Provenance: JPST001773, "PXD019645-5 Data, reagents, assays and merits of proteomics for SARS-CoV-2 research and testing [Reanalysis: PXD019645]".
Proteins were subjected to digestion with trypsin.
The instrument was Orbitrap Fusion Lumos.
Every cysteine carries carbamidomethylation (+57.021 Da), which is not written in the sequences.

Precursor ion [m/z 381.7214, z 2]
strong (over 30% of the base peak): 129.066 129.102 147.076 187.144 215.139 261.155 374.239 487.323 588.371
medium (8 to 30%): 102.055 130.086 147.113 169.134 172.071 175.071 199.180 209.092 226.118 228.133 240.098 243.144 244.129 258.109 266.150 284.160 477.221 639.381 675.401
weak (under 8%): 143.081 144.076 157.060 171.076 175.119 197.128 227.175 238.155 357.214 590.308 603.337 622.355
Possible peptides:
1. SSTLINK (prob. 99%)
Modifications: none
Formula: C32H59N9O12
Calculated mass: 761.4283 Da
Bond coverage: 6 of 6
Stretches of unproven order: none
Fragment annotation: 129.102 = y1-18, 130.086 = y1-17, 147.076 = a2, 147.113 = y1, 157.060 = b2-18, 175.071 = b2, 187.144 = internal TL-28, 197.128 = internal TL-18, 199.180 = internal LI-28, 215.139 = internal TL, 227.175 = internal LI, 228.133 = internal IN, 243.144 = y2-18, 244.129 = y2-17, 258.109 = b3-18, 261.155 = y2, 357.214 = y3-17, 374.239 = y3, 487.323 = y4, 588.371 = y5, 675.401 = y6